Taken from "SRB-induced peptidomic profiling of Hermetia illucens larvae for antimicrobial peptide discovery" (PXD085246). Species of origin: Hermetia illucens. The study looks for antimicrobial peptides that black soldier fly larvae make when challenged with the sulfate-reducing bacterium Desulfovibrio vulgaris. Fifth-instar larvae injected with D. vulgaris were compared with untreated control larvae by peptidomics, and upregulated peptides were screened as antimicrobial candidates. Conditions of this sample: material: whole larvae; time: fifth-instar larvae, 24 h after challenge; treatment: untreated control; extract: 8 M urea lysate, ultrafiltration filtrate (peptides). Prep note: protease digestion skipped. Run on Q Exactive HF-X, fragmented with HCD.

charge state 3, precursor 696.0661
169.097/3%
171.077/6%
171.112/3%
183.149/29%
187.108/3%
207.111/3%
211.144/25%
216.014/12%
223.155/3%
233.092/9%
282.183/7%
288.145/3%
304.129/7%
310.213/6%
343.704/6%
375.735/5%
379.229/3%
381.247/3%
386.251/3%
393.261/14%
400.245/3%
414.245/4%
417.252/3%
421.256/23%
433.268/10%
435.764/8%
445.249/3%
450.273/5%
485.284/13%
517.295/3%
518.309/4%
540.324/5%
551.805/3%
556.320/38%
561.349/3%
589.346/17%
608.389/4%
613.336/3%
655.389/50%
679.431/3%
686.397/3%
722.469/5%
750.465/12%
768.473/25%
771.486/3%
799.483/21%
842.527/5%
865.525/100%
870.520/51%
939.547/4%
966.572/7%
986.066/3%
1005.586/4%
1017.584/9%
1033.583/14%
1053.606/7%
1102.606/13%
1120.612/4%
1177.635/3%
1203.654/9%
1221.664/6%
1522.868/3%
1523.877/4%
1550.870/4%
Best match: GLLHPAPLAYSTPLVAARAAP (prob. 0.99)
PTMs: none
Formula: C97H156N26O25
Theoretical neutral mass: 2085.1735 Da
Precursor error: +1.4 ppm
Matched intensity: 84%
Bonds covered: 17 of 20
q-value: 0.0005
Neutral mass: 2085.176 Da
Residues whose order the peaks leave open: G1-L2, L3-H4, R18-A19
Ions assigned: 169.097 y2-H2O; 171.112 b2; 183.149 int. PL-CO; 187.108 y2; 211.144 int. PL; 282.183 int. APL; 310.213 int. PLV; 343.704 b7++; 381.247 int. PLVA; 393.261 a4; 400.245 b8++; 414.245 y4; 421.256 b4; 433.268 y9++; 435.764 b9++; 450.273 int. PAPLA; 485.284 y5; 517.295 b10++; 518.309 b5; 551.805 b11-H2O++; 556.320 y6; 561.349 a6; 589.346 b6; 608.389 int. PLVAAR; 613.336 int. PAPLAY; 655.389 y7; 686.397 b7; 768.473 y8; 771.486 a8; 799.483 b8; 842.527 a9; 865.525 y9; 870.520 b9; 966.572 y10; 986.066 b20++; 1005.586 a10; 1033.583 b10; 1053.606 y11; 1102.606 b11-H2O; 1120.612 b11; 1203.654 b12-H2O; 1221.664 b12; 1550.870 y16-H2O